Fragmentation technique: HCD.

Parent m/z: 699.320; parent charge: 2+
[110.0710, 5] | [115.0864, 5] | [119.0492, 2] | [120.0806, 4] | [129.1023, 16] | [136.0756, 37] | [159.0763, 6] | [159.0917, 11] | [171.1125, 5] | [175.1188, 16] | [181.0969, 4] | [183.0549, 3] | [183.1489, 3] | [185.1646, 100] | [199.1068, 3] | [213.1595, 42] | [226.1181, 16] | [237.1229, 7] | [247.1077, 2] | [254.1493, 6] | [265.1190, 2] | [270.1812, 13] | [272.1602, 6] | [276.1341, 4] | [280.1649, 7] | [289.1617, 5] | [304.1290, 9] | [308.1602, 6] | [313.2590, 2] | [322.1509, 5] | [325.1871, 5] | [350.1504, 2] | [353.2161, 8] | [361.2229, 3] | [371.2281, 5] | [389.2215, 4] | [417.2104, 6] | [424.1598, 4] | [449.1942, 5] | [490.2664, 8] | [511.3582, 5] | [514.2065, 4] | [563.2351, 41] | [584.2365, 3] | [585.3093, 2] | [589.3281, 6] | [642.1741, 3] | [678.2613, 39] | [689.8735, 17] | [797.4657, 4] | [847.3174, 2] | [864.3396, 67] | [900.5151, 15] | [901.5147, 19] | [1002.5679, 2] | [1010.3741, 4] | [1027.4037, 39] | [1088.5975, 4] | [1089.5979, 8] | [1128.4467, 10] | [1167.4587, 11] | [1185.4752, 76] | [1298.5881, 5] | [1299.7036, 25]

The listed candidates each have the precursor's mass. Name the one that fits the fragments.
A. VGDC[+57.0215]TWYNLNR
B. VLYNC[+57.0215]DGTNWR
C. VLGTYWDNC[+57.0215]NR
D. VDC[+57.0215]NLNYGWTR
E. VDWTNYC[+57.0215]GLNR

C - VLGTYWDNC[+57.0215]NR. Ion matches (b and y): 2 for A, 4 for B, 13 for C, 1 for D and 2 for E.

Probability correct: 99%
Annotated peaks: 185.1646 (a2); 1185.4752 (y9); 864.3396 (y6); 213.1595 (b2); 563.2351 (y4); 1027.4037 (y7); 678.2613 (y5); 136.0756 (imm Y); 175.1188 (y1); 270.1812 (b3); 159.0917 (imm W); 1167.4587 (y9-H2O); 1128.4467 (y8); 353.2161 (b4-H2O); 237.1229 (internal TY-CO); 159.0763 (internal GT); 254.1493 (internal LGT-H2O); 272.1602 (internal LGT); 289.1617 (y2); 449.1942 (y3); 371.2281 (b4); 171.1125 (internal LG); 1010.3741 (y7-NH3); 424.1598 (y6-NH3++); 514.2065 (y7++); 584.2365 (y9-H2O++); 350.1504 (internal YW); 247.1077 (internal TY-H2O); 847.3174 (y6-NH3); 265.1190 (internal TY)